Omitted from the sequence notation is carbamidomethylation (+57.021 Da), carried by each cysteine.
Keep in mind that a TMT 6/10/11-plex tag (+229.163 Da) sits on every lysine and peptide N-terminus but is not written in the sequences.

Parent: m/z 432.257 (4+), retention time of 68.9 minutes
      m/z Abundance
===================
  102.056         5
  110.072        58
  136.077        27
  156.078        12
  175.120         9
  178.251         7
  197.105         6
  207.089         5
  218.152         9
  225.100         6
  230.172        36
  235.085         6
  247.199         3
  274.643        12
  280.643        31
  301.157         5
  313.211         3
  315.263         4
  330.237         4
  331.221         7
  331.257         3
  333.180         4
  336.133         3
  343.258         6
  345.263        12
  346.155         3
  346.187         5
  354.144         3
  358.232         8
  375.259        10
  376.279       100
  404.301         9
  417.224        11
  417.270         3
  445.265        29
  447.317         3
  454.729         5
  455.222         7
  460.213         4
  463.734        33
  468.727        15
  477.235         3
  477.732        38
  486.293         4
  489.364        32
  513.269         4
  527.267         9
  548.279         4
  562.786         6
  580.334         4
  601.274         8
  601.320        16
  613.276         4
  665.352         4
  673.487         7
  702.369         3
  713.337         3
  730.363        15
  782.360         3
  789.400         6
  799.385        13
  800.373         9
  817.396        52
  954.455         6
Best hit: QQDESHVAILK
Confidence in the match: near certain, 99%
Modified residues: only the fixed ones
Elemental formula: C70[13C]8H130N18[15N]2O23
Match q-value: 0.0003
Protein: Carbon monoxide dehydrogenase (Dhaf_2798, B8FXA3)
Position in protein: 473-483
Species: Desulfitobacterium hafniense
Neutral mass: 1724.999 Da
Residues whose order the peaks leave open: none
Explained peaks:
102.06: imm E
110.07: imm H
197.11: internal SH-28
207.09: internal SH-18
225.10: internal SH
230.17: whole tag
330.24: a1
336.13: internal ESH-18
354.14: internal ESH
358.23: b1
376.28: y1
468.73: b6-18^2+
477.73: b6^2+
486.29: b2
489.36: y2
527.27: b7^2+
562.79: b8^2+
601.32: b3
673.49: y4
702.37: a4
713.34: b4-17
730.36: b4
789.40: a5
799.39: b5-18
800.37: b5-17
817.40: b5
954.46: b6

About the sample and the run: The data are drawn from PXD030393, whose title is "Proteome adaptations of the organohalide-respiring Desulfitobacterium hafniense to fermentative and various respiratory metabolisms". This sample is of Desulfitobacterium hafniense DCB-2 origin. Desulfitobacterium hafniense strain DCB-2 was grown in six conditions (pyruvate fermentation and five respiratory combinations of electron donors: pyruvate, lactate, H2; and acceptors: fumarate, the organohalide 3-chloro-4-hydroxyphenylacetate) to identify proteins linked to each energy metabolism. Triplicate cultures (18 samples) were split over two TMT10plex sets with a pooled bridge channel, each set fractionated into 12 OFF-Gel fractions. Sample conditions: strain: DCB-2; material: cells; extract: OFF-Gel peptide fraction; fraction: 05. Proteins were cut into peptides with trypsin. Instrument: Orbitrap Fusion Lumos, HCD.